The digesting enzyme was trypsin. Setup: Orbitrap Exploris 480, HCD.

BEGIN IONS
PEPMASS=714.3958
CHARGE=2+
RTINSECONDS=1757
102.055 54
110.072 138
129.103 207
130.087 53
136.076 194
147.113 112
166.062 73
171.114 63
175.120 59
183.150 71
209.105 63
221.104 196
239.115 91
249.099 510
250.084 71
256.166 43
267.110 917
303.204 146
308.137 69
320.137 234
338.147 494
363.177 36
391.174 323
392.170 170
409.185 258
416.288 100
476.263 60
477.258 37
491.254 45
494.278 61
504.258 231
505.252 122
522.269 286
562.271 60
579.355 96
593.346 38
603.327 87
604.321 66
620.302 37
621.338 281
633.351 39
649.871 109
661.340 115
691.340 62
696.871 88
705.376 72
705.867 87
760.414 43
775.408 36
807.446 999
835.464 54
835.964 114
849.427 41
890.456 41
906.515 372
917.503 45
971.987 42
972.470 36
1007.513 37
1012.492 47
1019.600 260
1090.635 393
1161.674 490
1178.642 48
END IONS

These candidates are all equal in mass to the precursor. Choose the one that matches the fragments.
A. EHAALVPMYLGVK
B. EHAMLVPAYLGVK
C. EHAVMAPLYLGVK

Pick A, EHAALVPMYLGVK.

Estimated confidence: almost certain, 99%
What each peak is:
y(1)+	147.113
y(3)+	303.204
y(4)+	416.288
y(5)+	579.355
y(7)+	807.446
y(8)+	906.515
y(9)+	1019.600
y(10)+	1090.635
y(11)+	1161.674
y(12)++	649.871
b(2)+	267.110
b(3)+	338.147
b(4)+	409.185
b(5)+	522.269
b(6)+	621.338
b(8)+	849.427
b(9)+	1012.492
y(1)-H2O+	129.103
y(1)-NH3+	130.087
b(2)-H2O+	249.099
b(3)-H2O+	320.137
b(4)-H2O+	391.174
b(5)-H2O+	504.258
b(6)-H2O+	603.327
a(1)+	102.055
a(2)+	239.115
a(5)+	494.278
a(6)+	593.346
internal LG	171.114
internal HA	209.105
internal AAL	256.166
internal PMYL	505.252
internal PMYLG	562.271
internal PMYLGV	661.340
imm. H	110.072
imm. Y	136.076